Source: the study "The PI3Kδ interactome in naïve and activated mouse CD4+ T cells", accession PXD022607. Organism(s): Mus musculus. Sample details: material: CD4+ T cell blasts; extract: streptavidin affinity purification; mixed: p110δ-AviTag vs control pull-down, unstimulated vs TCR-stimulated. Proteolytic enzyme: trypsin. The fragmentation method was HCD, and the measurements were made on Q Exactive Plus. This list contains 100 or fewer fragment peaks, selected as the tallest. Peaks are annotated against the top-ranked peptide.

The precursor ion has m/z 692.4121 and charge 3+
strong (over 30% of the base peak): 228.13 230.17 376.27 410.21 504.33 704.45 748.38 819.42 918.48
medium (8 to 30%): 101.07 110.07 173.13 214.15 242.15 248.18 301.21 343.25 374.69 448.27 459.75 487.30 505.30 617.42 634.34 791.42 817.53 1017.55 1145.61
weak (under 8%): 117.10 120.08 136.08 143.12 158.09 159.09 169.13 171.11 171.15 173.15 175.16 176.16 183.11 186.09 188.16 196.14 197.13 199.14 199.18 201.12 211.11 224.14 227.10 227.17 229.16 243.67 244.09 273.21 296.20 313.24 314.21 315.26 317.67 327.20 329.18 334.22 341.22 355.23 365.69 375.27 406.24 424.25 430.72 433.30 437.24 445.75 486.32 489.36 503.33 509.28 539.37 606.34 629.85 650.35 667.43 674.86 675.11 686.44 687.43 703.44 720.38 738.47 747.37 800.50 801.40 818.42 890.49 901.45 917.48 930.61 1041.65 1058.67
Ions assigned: y1 +K[TMT6plex] 376.27, y2 +Q 504.33, y3 +L 617.42, y4 +S 704.45, y5 +I 817.53, y6 +L 930.61, y7 +Q 1058.67, b1 +[TMT6plex]-A 301.21, b2 +F 448.27, b3 +G 505.30, b4 +E 634.34, b5 +N 748.38, b6 +A 819.42, b7 +V 918.48, b8 +V 1017.55, b9 +Q 1145.61, y2-H2O 486.32, y2-NH3 487.30, y4-H2O 686.44, y4-NH3 687.43, y5-NH3 800.50, y7-NH3 1041.65, b6-H2O 801.40, b7-NH3 901.45, a1 273.21, a4 606.34, a5 720.38, a6 791.42, a7 890.49, int(AV-CO) 143.12, int(NA-CO) 158.09, int(AV) 171.11, int(VV-CO) 171.15, int(IS-CO) 173.13, int(IS-H2O) 183.11, int(NA) 186.09, int(VV) 199.14, int(LI-CO) 199.18, int(IS) 201.12, int(QL-CO) 214.15, int(LI) 227.17, int(VQ) 228.13, int(QL) 242.15, int(EN) 244.09, int(LIS-H2O) 296.20, int(LIS) 314.21, int(VVQ) 327.20, int(SLQ) 329.18, int(VQL) 341.22, int(QLI) 355.23, immonium Q 101.07, immonium F 120.08, whole tag 230.17
Possible peptides: {"[TMT6plex]-AFGENAVVQLISLQK[TMT6plex]": "99%"}
Mods: a TMT 6/10/11-plex tag on the N-terminus and a TMT 6/10/11-plex tag on K15; Monoisotopic mass: 2074.2192 Da; Precursor error: -2.3 ppm; Observed mass: 2074.214 Da; Order not shown by the fragments: none